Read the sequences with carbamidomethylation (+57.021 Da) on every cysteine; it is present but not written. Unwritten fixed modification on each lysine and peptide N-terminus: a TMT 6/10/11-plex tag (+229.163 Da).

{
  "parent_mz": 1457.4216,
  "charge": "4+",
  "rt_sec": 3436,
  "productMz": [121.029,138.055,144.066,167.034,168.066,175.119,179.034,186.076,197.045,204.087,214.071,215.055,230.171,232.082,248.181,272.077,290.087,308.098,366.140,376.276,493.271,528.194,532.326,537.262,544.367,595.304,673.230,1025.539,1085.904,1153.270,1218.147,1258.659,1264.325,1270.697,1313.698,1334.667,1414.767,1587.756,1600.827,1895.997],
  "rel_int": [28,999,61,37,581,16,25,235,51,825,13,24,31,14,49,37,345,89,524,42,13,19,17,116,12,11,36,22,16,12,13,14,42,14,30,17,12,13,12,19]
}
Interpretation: none found

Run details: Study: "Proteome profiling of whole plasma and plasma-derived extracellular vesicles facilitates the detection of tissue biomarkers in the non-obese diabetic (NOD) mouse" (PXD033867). The sample is from Mus musculus. Conditions of this sample: strain: NOD; fraction: HiRIEF fraction 02. For digestion, trypsin was used. Spectra were acquired by HCD fragmentation; the instrument was Q Exactive HF.